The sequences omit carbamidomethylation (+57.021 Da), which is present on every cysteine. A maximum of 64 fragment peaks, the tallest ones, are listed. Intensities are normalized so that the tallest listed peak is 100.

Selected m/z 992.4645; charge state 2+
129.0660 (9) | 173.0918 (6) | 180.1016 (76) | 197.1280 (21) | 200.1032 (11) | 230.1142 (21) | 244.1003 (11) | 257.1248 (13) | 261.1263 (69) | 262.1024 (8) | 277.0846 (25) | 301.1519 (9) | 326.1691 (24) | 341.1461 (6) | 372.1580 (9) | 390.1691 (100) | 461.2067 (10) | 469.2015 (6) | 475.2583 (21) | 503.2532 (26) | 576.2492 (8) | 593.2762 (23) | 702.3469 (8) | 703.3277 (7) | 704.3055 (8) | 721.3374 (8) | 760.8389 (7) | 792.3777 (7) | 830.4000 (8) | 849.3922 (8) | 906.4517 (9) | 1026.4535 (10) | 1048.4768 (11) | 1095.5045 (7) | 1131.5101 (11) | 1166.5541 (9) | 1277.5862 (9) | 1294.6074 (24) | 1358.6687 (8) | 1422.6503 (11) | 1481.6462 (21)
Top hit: LM[+15.9949]EIAQQQHAQQQTAGAD (99%)
Modifications: oxidation on M2; Molecular formula: C80H130N26O31S; Theoretical neutral mass: 1982.9116 Da; Mass error: +1.4 ppm; Cleavages seen: 11 of 17; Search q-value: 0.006; Protein match: Chaperone protein DnaK (dnaK, P0A6Z0); Protein positions: 598-615; Observed mass: 1982.914 Da
Ion assignments:
129.0660 (9) internal AG | 173.0918 (6) internal TA | 180.1016 (76) none | 197.1280 (21) b2-CH4SO | 200.1032 (11) internal AQ | 230.1142 (21) internal QT | 244.1003 (11) none | 257.1248 (13) internal QQ | 261.1263 (69) b2 | 262.1024 (8) y3 | 277.0846 (25) internal M[+15.9949]E | 301.1519 (9) none | 326.1691 (24) b3-CH4SO | 341.1461 (6) none | 372.1580 (9) b3-H2O | 390.1691 (100) b3 | 461.2067 (10) internal M[+15.9949]EIA | 469.2015 (6) none | 475.2583 (21) a4 | 503.2532 (26) b4 | 576.2492 (8) none | 593.2762 (23) none | 702.3469 (8) b6 | 703.3277 (7) b12-NH3^2 | 704.3055 (8) none | 721.3374 (8) none | 760.8389 (7) none | 792.3777 (7) none | 830.4000 (8) b7 | 849.3922 (8) none | 906.4517 (9) none | 1026.4535 (10) y10 | 1048.4768 (11) none | 1095.5045 (7) b9 | 1131.5101 (11) none | 1166.5541 (9) b10 | 1277.5862 (9) b11-NH3 | 1294.6074 (24) b11 | 1358.6687 (8) b12-CH4SO | 1422.6503 (11) b12 | 1481.6462 (21) y14

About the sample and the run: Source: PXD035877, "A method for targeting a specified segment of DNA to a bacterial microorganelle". Organism: Escherichia coli. Conditions of this sample: strain: JW0336 (Keio collection, lacI deletion); material: affinity-purified Pdu microcompartments; treatment: L-arabinose induction; dose: 0.4% L-arabinose; time: 1 h induction; medium: M9 minimal medium with 0.2% glucose; extract: SDS-PAGE gel band tryptic digest; method: nanoLC C18, solariX XR FT-ICR, HCD MS/MS. Digestion was done with trypsin. Fragmentation was done with HCD.